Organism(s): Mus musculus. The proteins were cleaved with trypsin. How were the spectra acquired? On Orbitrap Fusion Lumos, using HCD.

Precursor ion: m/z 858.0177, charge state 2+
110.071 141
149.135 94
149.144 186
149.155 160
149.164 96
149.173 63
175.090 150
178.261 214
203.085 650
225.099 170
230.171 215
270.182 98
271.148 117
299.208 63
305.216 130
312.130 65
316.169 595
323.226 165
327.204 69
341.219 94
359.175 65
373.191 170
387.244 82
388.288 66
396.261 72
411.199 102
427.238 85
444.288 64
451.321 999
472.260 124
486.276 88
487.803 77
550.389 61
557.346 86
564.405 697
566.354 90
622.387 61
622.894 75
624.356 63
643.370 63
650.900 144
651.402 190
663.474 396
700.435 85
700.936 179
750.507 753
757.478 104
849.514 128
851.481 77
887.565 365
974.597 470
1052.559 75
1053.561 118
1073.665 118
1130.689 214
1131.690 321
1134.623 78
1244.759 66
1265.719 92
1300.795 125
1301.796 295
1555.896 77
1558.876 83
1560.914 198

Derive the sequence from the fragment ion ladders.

Precursor neutral mass is 1714.021 Da (m/z 858.0177, charge state 2+).

y series, read from the C-terminus, beginning at water plus a proton (19.018):
y1 451.321: +432.303 = K(+304.21)
y2 564.405: +113.084 = L/I
y3 663.474: +99.069 = V
y4 750.507: +87.033 = S
y5 887.565: +137.058 = H
y6 974.597: +87.032 = S
y7 1073.665: +99.068 = V
y8 1130.689: +57.024 = G
y10 1300.795: +170.106 = tentatively A + V, or G + L/I, order unknown
Remainder from the last y ion to MH+: 414.23 = an unresolved gap

b ladder, starting at 1.007 for a proton, read from the N-terminus:
b2 203.085: +202.078 = tentatively A + M, or D + S, or T + T, order unknown
b3 316.169: +113.084 = L/I
b ion 472.260: +156.091 = tentatively R, or G + V, order unknown
b ion 1052.559: +580.299 = an unresolved gap
Gap between the last b ion and the whole peptide (MH+, less water): 644.46 = an unresolved gap

Across the two ladders, b 316.169 to the complement of y 1300.795: 99.07 = V
Across the two ladders, b 472.260 to the complement of y 1300.795: 57.02 = G
Across the two ladders, b 472.260 to the complement of y 1130.689: 113.09 = L/I

These steps get as far as <gap 202.078>LVGLGVSHSVLK[TMTpro], leaving the gaps open. I and L are not distinguished.

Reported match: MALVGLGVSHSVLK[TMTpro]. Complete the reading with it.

The gap of 202.078 is MA, calculated 202.078.
Peptide mass: 1714.014 Da (calculated).

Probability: 99%
Fragment annotation:
  110.07 imm(H)
  175.09 a2+
  203.09 b2+
  225.10 int. SH
  270.18 int. LVG
  305.22 tag ion
  312.13 int. SHS
  316.17 b3+
  327.20 int. VGLG
  341.22 int. ALVG
  411.20 int. VSHS
  451.32 y1+
  472.26 b5+
  564.41 y2+
  622.39 y9++
  622.89 y9++ iso1
  624.36 b7-H2O+
  650.90 y10++
  651.40 y10++ iso1
  663.47 y3+
  700.44 y11++
  750.51 y4+
  887.57 y5+
  974.60 y6+
  1052.56 b11+
  1073.67 y7+
  1130.69 y8+
  1300.80 y10+